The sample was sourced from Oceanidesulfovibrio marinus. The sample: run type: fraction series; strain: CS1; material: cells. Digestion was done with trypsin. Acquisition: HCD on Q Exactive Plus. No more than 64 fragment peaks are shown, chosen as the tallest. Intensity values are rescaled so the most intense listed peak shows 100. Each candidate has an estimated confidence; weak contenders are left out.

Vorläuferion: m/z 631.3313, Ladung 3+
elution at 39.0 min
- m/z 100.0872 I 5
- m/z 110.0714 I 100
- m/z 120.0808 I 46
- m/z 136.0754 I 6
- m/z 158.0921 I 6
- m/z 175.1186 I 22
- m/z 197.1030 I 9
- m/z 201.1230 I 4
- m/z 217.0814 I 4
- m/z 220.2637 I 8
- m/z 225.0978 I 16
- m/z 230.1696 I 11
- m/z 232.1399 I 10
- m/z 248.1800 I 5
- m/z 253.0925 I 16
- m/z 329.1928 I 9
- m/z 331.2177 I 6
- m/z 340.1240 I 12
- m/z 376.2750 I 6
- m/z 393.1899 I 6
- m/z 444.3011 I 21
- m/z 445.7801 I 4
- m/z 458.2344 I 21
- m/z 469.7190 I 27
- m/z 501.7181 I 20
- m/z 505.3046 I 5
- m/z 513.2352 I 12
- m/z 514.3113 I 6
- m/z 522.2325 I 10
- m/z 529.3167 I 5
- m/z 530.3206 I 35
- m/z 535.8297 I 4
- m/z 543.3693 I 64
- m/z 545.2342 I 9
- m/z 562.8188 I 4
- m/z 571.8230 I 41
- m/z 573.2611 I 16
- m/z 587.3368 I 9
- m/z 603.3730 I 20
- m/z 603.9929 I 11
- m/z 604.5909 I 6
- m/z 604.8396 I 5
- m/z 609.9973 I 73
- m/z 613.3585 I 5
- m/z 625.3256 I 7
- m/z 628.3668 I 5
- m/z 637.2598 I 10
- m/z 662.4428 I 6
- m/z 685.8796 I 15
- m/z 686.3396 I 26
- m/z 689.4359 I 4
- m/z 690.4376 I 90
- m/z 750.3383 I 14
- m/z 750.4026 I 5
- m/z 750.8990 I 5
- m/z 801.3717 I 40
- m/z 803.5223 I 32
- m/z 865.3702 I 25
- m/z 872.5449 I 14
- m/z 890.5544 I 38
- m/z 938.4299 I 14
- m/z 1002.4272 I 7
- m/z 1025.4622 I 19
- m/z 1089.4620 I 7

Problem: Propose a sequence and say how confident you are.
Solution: [TMT6plex]-TIVFISHDLDEAM[Oxidation]R (high)

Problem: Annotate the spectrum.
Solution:
175.1186 → y1
393.1899 → y3
522.2325 → y4
637.2598 → y5
750.3383 → y6
865.3702 → y7
1002.4272 → y8
501.7181 → y8++
1089.4620 → y9
545.2342 → y9++
331.2177 → b1
444.3011 → b2
543.3693 → b3
690.4376 → b4
803.5223 → b5
890.5544 → b6
514.3113 → b7++
571.8230 → b8++
628.3668 → b9++
685.8796 → b10++
750.4026 → b11++
158.0921 → y1-NH3
329.1928 → y3-CH4SO
458.2344 → y4-CH4SO
573.2611 → y5-CH4SO
801.3717 → y7-CH4SO
938.4299 → y8-CH4SO
469.7190 → y8-CH4SO++
1025.4622 → y9-CH4SO
513.2352 → y9-CH4SO++
872.5449 → b6-H2O
505.3046 → b7-H2O++
562.8188 → b8-H2O++
662.4428 → a4
609.9973 → p-CH4SO+++
625.3256 → p-H2O+++
197.1030 → int SH-CO
201.1230 → int IS
225.0978 → int SH
253.0925 → int HD
340.1240 → int SHD
110.0714 → H immonium
120.0808 → F immonium
230.1696 → cleaved tag
750.8990 → b11++ M+1

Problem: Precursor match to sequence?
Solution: Calc. m/z 631.3310, error +0.4 ppm.

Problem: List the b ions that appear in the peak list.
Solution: b1, b2, b3, b4, b5, b6, b7, b8, b9, b10 and b11.